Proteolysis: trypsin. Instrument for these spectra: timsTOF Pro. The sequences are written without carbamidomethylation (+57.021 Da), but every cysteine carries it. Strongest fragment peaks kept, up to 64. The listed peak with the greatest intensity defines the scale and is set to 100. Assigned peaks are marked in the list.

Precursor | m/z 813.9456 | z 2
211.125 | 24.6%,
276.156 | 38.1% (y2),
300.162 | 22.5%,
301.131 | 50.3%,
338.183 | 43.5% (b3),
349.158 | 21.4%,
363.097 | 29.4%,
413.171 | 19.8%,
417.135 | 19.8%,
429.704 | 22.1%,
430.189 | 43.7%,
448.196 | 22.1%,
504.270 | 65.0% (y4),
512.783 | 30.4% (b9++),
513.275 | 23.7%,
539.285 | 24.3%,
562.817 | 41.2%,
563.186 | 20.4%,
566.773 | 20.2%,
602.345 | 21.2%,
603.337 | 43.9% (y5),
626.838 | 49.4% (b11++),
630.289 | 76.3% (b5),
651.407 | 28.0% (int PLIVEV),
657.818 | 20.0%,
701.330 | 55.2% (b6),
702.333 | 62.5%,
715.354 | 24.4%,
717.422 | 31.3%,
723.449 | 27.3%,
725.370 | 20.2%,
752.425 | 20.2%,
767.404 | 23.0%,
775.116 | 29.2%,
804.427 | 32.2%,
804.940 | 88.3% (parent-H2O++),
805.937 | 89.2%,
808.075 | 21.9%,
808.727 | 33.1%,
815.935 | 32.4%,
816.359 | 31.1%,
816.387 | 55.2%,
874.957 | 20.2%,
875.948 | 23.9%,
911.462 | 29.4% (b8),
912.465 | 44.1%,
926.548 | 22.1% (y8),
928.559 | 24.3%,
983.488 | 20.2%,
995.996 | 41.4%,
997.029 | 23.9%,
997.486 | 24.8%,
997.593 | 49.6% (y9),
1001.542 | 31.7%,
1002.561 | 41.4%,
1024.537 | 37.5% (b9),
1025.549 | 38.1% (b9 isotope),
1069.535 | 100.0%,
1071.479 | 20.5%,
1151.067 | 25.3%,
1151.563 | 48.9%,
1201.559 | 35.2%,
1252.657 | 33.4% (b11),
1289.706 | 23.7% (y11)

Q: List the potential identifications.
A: HSLYEAPLIVEVKE
Certainty: 99%

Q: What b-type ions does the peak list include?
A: b3, b5, b6, b8, b9 and b11.

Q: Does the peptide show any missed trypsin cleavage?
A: It contains 1, located after K13.

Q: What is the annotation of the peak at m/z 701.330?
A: That peak, m/z 701.330, is b6: the first 6 residues (HSLYEA), charge 1+.

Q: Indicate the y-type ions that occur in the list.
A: y2, y4, y5, y8, y9 and y11.